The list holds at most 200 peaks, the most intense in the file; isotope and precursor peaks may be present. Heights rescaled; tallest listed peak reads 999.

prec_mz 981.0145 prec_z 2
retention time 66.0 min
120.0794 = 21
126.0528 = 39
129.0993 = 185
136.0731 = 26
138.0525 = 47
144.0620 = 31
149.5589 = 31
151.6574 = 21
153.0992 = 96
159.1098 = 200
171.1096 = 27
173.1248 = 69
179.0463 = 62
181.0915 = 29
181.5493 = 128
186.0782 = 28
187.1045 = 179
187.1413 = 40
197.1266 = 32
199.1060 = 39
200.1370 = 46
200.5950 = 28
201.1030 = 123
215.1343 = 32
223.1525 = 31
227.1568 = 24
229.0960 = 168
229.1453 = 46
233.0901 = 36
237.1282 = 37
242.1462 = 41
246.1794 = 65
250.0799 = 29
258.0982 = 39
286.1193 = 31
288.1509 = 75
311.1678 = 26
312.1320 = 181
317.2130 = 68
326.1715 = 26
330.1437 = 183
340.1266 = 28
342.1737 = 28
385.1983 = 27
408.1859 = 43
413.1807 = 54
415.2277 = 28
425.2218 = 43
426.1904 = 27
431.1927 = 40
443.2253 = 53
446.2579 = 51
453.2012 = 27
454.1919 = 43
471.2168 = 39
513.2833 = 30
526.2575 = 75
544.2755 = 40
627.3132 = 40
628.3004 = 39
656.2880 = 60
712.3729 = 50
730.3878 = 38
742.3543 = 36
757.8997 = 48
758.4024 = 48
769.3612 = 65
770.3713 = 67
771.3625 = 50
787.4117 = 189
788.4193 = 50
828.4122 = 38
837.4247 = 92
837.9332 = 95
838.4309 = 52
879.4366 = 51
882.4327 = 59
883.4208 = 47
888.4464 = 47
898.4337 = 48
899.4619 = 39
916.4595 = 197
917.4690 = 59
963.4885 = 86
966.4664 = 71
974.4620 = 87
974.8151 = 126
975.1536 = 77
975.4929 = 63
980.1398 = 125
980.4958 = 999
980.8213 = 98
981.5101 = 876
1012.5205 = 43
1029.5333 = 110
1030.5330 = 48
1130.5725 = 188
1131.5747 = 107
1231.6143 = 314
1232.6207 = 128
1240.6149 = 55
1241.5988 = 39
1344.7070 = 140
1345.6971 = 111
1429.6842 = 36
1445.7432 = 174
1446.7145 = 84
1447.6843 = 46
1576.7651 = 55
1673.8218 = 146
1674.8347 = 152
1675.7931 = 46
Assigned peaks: y2 (246.1794); y3 (317.2130); y4 (446.2579); y8 (787.4117); y9 (916.4595); y10 (1029.5333); y11 (1130.5725); y13 (1344.7070); y14 (1445.7432); y16^2 (837.4247); b2 (187.1045); b3 (288.1509); b4 (385.1983); b7 (730.3878); b12 (1231.6143); y9-17 (899.4619); y10-17 (1012.5205); y16-18^2 (828.4122); y17-17^2 (879.4366); b7-18 (712.3729); a2 (159.1098); internal TPM-18 (312.1320); internal TPM (330.1437); internal GGNL (342.1737); internal TPMT (431.1927); internal PMTL (443.2253); internal PMTLT (544.2755); y8 M+1 (788.4193); y16^2 M+1 (837.9332); y16^2 M+2 (838.4309); y9 M+1 (917.4690); y10 M+1 (1030.5330); y11 M+1 (1131.5747); b12 M+1 (1232.6207)
Peptide candidates:
- SVTPMTLTTLEGGNLEAKV (90%)
Elemental formula: C84H145N21O30S; Theoretical neutral mass: 1960.0187 Da; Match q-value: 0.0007; Organism: Homo sapiens; Neutral mass: 1960.014 Da; Order taken from the database: S1-V2, G13-L15, K18-V19

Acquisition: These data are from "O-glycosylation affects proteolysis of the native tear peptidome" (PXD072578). Sample species: Homo sapiens. The peptides were measured without protease digestion. Spectra from Orbitrap Eclipse, fragmentation method HCD.